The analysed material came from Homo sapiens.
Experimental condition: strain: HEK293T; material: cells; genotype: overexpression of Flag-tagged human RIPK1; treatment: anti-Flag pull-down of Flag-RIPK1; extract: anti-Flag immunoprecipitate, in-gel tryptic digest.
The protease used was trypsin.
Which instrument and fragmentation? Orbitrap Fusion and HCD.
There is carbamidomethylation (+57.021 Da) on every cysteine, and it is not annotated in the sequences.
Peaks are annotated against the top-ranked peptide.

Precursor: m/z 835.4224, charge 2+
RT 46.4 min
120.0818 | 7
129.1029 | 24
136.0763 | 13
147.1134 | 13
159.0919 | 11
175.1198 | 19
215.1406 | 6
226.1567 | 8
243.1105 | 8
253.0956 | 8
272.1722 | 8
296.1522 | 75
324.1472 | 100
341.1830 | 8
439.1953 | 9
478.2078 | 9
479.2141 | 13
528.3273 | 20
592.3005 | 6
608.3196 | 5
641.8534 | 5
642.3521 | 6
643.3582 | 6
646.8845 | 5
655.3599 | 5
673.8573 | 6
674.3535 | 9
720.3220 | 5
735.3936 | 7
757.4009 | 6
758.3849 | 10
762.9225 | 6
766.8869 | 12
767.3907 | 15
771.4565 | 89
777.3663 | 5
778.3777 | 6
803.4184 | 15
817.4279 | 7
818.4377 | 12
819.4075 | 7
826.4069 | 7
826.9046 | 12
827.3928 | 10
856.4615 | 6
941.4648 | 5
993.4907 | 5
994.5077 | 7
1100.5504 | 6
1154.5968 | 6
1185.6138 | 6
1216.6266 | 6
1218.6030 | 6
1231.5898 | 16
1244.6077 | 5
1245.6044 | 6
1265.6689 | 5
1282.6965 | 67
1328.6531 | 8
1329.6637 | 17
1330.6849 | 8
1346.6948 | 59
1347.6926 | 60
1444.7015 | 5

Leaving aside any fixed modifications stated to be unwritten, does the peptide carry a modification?
Reportable modification: yes; oxidation on M5.

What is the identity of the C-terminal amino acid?
Lysine, i.e. K.

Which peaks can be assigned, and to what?
120.0818 -> imm. F, 129.1029 -> y1-H2O, 147.1134 -> y1, 159.0919 -> imm. W, 226.1567 -> y2-H2O, 296.1522 -> a2, 324.1472 -> b2, 528.3273 -> y5, 641.8534 -> y12-CH4SO^2+, 642.3521 -> y12-CH4SO^2+ isotope, 643.3582 -> y6, 673.8573 -> y12^2+, 674.3535 -> y12^2+ isotope, 757.4009 -> y7, 758.3849 -> y13-NH3^2+, 766.8869 -> y13^2+, 767.3907 -> y13^2+ isotope, 803.4184 -> prec-CH4SO^2+, 826.4069 -> prec-H2O^2+, 826.9046 -> prec-NH3^2+, 856.4615 -> y8, 1282.6965 -> y12-CH4SO, 1329.6637 -> y12-NH3, 1346.6948 -> y12, 1347.6926 -> y12 isotope

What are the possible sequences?
HWPFM(ox)VVNDAGRPK [almost certain, 99%]